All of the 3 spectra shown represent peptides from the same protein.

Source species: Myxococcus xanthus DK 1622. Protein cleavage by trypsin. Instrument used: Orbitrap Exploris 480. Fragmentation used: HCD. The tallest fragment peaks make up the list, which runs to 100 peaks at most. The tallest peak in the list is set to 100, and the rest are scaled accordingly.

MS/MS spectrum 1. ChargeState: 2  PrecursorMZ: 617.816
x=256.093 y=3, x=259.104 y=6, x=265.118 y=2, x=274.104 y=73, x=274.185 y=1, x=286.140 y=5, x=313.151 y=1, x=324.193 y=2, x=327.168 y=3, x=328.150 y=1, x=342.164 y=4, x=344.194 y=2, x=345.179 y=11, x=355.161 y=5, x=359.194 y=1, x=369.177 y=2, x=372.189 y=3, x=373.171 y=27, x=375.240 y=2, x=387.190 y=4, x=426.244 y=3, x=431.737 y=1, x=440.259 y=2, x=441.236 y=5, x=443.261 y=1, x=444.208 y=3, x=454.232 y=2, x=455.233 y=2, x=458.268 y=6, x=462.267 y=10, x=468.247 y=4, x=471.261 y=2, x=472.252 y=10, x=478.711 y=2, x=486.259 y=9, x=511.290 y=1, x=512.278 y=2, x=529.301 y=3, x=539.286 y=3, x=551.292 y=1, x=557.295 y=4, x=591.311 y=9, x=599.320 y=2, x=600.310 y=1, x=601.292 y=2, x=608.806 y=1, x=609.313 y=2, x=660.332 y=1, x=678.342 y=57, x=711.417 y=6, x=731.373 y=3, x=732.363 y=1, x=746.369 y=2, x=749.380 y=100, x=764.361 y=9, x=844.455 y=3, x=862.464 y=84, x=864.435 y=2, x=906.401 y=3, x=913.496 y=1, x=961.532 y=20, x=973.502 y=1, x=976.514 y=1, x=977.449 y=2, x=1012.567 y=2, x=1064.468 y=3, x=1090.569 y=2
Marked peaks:
274.185  y(2)
375.240  y(3)
462.267  y(4)
591.311  y(5)
678.342  y(6)
749.380  y(7)
862.464  y(8)
431.737  y(8)^2+
961.532  y(9)
1090.569  y(10)
274.104  b(3)
373.171  b(4)
486.259  b(5)
557.295  b(6)
660.332  y(6)-18
731.373  y(7)-18
844.455  y(8)-18
256.093  b(3)-18
355.161  b(4)-18
468.247  b(5)-18
539.286  b(6)-18
345.179  a(4)
529.301  a(6)
608.806  precursor-18^2+
286.140  int. GEV
609.313  precursor-18^2+ isotope
Best hit: SGEVLASESTVR (99%)
Probably co-isolated: SGNLVYEPNNK [z=2] - b(3) 259.104, b(4) 372.189, y(4) 472.252, y(5) 601.292, y(6) 764.361, y(8) 976.514

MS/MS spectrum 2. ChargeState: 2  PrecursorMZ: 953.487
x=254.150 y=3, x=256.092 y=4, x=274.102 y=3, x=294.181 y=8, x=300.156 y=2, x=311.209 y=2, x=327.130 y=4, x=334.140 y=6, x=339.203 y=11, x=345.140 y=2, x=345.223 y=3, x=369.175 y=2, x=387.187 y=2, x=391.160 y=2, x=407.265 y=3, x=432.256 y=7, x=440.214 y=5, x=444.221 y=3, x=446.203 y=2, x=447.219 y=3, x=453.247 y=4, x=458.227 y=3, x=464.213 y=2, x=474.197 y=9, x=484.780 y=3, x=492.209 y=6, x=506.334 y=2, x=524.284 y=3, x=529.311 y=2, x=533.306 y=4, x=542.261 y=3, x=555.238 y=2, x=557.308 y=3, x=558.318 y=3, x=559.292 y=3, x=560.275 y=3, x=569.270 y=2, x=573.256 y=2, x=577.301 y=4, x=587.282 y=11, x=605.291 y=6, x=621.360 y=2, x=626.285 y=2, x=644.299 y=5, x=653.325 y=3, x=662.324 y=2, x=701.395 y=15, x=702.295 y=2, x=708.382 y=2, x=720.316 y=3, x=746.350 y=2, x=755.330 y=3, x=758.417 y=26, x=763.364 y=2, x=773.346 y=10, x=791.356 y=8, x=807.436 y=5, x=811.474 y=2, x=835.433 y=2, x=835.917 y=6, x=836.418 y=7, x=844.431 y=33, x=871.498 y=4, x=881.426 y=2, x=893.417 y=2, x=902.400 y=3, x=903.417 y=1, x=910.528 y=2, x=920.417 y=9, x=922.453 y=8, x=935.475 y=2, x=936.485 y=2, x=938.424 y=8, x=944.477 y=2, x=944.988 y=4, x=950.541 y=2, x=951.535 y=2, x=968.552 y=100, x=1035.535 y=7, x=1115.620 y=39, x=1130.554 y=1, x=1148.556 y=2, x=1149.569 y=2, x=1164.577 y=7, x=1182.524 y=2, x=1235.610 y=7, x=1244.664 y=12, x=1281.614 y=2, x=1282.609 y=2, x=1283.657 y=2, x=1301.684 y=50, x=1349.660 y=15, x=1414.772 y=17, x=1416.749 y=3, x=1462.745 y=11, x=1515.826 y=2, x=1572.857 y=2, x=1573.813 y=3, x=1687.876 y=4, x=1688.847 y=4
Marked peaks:
345.223  y(3)
432.256  y(4)
533.306  y(5)
701.395  y(7)
758.417  y(8)
871.498  y(9)
968.552  y(10)
484.780  y(10)^2+
1115.620  y(11)
558.318  y(11)^2+
1244.664  y(12)
1301.684  y(13)
1414.772  y(14)
1515.826  y(15)
1572.857  y(16)
1687.876  y(17)
844.431  y(17)^2+
334.140  b(3)
391.160  b(4)
492.209  b(5)
605.291  b(6)
662.324  b(7)
791.356  b(8)
938.424  b(9)
1148.556  b(11)
950.541  y(10)-18
951.535  y(10)-17
835.433  y(17)-18^2+
835.917  y(17)-17^2+
474.197  b(5)-18
587.282  b(6)-18
644.299  b(7)-18
773.346  b(8)-18
920.417  b(9)-18
1130.554  b(11)-18
464.213  a(5)
577.301  a(6)
763.364  a(8)
944.477  precursor-18^2+
944.988  precursor-17^2+
256.092  int. DGT-18
274.102  int. DGT
300.156  int. LGE
339.203  int. LGPA
345.140  int. ADGT
387.187  int. DGTL
836.418  y(17)-17^2+ isotope
1149.569  b(11) isotope
Best hit: FADGTLGEFPLGPATSLGR (99%)
Probably co-isolated: AFPQINAEIDGEDVIFK [z=2] - y(2) 294.181, y(3) 407.265, b(4) 444.221, y(4) 506.334, b(5) 557.308, y(5) 621.360, y(8) 922.453, y(9) 1035.535, y(10) 1164.577, y(11) 1235.610, y(12) 1349.660, y(13) 1462.745

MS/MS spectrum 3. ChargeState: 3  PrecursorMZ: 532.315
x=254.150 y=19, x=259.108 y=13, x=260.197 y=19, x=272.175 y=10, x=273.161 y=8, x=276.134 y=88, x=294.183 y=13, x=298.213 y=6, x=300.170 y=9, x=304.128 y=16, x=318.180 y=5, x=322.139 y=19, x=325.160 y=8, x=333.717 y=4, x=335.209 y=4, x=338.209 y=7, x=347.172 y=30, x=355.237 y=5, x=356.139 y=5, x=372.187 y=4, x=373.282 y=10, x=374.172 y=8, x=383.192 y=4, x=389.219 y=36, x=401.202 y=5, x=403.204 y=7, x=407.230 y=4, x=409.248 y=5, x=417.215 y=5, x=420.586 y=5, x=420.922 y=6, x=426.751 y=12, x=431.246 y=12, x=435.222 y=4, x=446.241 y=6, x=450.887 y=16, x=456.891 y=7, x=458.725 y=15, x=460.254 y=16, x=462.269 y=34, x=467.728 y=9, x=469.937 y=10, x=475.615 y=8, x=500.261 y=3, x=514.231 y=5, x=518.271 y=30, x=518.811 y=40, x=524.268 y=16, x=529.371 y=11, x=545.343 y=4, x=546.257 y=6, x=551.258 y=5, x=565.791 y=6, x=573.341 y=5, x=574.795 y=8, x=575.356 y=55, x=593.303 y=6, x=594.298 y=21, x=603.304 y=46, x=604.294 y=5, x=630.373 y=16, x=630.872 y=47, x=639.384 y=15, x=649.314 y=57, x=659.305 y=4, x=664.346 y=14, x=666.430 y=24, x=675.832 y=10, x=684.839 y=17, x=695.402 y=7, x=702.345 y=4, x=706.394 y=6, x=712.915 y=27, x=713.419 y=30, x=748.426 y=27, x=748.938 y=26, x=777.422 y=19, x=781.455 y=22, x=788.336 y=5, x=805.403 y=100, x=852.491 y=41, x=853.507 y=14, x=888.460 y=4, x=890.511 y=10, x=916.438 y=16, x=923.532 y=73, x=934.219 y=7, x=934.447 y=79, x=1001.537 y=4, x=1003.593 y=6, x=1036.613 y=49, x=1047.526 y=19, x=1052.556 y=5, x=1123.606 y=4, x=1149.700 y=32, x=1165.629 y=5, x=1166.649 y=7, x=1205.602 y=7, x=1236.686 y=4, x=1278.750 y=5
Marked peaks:
260.197  y(2)
373.282  y(3)
529.371  y(5)
666.430  y(6)
333.717  y(6)^2+
781.455  y(7)
852.491  y(8)
426.751  y(8)^2+
923.532  y(9)
462.269  y(9)^2+
1036.613  y(10)
518.811  y(10)^2+
1149.700  y(11)
575.356  y(11)^2+
639.384  y(12)^2+
712.915  y(13)^2+
475.615  y(13)^3+
748.426  y(14)^2+
318.180  b(3)
446.241  b(4)
1123.606  b(11)
630.373  y(12)-18^2+
630.872  y(12)-17^2+
300.170  b(3)-18
298.213  int. LLA
347.172  int. AFQ
355.237  int. QLL
389.219  int. FQL
460.254  int. AFQL
713.419  y(13)^2+ isotope
Best hit: VAFQLLAADHGVILK (99%)

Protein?
Adenylate cyclase (MXAN_3956, Q1D5D7).

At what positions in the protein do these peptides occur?
FADGTLGEFPLGPATSLGR (47-65), VAFQLLAADHGVILK (215-229), SGEVLASESTVR (523-534).

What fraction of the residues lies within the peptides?
Together they cover 46 out of 577 residues (8%).